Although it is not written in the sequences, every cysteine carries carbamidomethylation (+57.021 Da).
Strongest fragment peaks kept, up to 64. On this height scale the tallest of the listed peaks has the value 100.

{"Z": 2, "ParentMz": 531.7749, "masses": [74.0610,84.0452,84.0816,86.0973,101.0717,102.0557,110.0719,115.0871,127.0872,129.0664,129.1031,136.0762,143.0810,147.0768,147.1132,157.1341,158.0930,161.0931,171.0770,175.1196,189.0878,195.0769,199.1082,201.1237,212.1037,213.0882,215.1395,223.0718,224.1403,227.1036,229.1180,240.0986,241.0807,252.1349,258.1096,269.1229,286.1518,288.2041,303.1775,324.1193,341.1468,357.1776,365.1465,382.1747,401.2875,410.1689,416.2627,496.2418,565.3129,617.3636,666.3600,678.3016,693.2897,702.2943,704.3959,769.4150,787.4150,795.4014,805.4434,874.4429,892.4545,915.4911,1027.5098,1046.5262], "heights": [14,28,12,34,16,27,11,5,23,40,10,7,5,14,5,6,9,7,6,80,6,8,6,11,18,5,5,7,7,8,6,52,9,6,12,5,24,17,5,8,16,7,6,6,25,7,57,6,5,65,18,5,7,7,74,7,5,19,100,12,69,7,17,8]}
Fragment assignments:
74.0610: immonium T
84.0452: immonium E-H2O
86.0973: immonium L/I
101.0717: immonium Q
102.0557: a1
158.0930: y1-NH3
161.0931: internal TS-CO
171.0770: internal TS-H2O
175.1196: y1
189.0878: internal TS
240.0986: b2-H2O
241.0807: b2-NH3
258.1096: b2
288.2041: y2
341.1468: b3-H2O
401.2875: y3
617.3636: y5
704.3959: y6
805.4434: y7
915.4911: y8-H2O
Peptide: EQTSSELLR, confident, 99%
Mods: none
Formula: C43H75N13O18
Error: -0.1 ppm
Backbone bonds with an ion: 6 of 8
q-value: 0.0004
Order not shown by the fragments: E1-Q2, S5-E6

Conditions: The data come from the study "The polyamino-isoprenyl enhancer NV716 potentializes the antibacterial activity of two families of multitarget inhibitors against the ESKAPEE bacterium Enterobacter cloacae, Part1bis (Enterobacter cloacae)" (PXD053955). The specimen is from Enterobacter cloacae. Sample conditions: strain: ATCC 23355; material: cell lysate; extract: streptavidin enrichment of click-labelled proteins. The sample was digested using trypsin. Instrument | Q Exactive Plus. Multiply charged fragments may be listed at their singly charged m/z, since the data were charge-deconvoluted.